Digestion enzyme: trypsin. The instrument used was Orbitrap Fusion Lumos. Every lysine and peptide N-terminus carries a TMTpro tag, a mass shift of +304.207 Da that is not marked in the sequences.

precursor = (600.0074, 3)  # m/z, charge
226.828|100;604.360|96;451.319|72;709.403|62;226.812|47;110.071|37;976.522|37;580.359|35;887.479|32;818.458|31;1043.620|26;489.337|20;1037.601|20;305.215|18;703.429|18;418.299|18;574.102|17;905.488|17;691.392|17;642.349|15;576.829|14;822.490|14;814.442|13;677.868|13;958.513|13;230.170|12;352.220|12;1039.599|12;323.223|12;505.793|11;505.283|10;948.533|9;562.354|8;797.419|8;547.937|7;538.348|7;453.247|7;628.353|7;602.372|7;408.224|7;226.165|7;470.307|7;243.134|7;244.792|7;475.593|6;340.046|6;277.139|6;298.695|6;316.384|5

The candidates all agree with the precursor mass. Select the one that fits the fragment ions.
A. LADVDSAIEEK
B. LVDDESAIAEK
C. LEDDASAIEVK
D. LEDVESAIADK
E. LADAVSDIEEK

A. Per candidate, the matched b and y ions number 12 for A, 4 for B, 3 for C, 3 for D and 9 for E.

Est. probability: 99%
Peak identities: y1^2 = 226.165; internal IE = 243.134; whole tag = 305.215; b1 = 418.299; y1 = 451.319; b2 = 489.337; y2-18 = 562.354; y2 = 580.359; b3 = 604.360; y3-18 = 691.392; b4 = 703.429; y3 = 709.403; b5 = 818.458; y4 = 822.490; b6-18 = 887.479; b6 = 905.488; a7 = 948.533; b7-18 = 958.513; b7 = 976.522